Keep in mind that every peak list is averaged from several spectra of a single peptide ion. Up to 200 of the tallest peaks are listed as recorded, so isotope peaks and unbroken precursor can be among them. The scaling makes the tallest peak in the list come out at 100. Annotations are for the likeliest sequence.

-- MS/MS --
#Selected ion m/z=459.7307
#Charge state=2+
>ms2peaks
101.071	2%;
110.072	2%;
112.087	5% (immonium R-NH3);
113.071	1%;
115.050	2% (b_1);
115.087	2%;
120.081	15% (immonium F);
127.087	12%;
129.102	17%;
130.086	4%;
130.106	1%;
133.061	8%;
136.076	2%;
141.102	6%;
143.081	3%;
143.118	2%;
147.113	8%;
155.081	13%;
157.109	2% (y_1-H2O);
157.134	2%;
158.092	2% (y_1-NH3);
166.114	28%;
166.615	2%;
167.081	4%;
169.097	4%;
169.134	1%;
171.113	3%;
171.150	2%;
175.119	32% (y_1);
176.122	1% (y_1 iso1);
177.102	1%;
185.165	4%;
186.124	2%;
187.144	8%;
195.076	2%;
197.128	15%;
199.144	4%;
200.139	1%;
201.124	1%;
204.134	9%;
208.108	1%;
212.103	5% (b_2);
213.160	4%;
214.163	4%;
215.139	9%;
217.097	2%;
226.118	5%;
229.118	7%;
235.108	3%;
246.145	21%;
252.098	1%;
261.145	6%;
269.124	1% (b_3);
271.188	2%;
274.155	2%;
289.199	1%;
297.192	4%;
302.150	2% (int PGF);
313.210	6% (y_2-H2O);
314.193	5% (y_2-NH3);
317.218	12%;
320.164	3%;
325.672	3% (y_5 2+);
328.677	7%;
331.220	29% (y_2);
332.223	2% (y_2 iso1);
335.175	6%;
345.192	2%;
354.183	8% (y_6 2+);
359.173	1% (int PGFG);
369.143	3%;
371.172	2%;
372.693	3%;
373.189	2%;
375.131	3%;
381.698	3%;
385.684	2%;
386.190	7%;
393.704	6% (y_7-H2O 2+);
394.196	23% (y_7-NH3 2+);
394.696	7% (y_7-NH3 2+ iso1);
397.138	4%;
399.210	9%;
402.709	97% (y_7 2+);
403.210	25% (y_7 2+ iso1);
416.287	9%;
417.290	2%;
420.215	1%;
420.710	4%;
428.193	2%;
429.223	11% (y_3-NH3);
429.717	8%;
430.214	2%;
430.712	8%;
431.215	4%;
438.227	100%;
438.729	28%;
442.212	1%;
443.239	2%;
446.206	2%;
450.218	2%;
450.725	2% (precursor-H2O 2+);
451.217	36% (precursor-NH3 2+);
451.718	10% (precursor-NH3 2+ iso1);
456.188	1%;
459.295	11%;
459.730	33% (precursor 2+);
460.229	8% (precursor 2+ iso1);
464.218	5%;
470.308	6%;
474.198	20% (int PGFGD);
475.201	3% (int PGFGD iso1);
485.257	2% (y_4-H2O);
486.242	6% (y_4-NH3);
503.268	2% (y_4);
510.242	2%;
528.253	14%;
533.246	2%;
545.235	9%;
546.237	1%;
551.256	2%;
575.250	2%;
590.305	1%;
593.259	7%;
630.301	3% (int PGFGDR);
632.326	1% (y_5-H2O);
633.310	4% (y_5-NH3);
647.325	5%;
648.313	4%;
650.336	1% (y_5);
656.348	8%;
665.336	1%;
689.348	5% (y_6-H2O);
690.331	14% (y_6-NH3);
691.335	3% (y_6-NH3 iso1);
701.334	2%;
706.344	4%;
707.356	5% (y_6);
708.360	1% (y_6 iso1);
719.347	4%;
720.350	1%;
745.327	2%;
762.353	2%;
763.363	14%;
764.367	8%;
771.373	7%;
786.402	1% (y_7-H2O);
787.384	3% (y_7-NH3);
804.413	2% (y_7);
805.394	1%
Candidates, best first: {"(carb)-APGFGDRR": 0.99}
Modifications: carbamylation on the N-terminus
Molecular formula: C38H59N15O12
Theoretical neutral mass: 917.4468 Da
Intensity explained: 43%
Bonds covered: 6 of 7

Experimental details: In terms of species, the sample is from Escherichia coli. The data were collected using HCD fragmentation.